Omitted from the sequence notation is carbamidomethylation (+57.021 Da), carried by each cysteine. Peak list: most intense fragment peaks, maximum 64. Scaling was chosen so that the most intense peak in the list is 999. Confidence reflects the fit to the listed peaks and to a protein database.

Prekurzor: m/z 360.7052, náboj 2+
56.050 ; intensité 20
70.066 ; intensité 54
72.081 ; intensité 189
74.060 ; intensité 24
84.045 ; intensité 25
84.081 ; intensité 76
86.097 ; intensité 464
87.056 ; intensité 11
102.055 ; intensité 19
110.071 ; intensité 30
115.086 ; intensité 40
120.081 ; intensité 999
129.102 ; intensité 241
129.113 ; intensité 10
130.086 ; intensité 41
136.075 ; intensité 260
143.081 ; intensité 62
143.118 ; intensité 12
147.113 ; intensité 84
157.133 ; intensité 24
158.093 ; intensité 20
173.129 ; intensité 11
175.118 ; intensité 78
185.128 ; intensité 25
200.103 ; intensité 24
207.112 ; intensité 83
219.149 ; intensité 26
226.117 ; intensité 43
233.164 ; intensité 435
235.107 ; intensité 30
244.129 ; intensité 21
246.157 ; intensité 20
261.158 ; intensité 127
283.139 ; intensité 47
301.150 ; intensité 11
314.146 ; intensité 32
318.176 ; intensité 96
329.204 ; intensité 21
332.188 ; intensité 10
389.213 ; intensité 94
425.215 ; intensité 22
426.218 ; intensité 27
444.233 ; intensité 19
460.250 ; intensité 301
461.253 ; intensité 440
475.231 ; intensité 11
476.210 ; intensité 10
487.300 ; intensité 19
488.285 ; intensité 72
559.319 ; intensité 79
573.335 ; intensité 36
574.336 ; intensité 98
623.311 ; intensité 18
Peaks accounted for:
147.113: y1 +K
318.176: y3 +GN
389.213: y4 +A
573.335: y6 +LA
261.158: b2 +FL
460.250: b5 +AAG
129.102: y1-H2O
130.086: y1-NH3
244.129: y2-NH3
301.150: y3-NH3
233.164: a2
115.086: internal AA-CO
143.081: internal AA
157.133: internal LA-CO
185.128: internal LA
200.103: internal AAG
314.146: internal AAGN
84.081: imm K-NH3
86.097: imm L/I
87.056: imm N
120.081: imm F
Sequences that fit:
- FLAAGNK | 99%
Modified residues: none; Elemental formula: C33H53N9O9; Backbone bonds with an ion: 6 of 6; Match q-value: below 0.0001; Species: Amycolatopsis mediterranei

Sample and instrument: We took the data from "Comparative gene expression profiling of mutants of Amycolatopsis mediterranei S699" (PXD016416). Sample organism: Amycolatopsis mediterranei S699. Conditions of this sample: material: cells. Protease for the digest: trypsin. Instrument used: Q Exactive.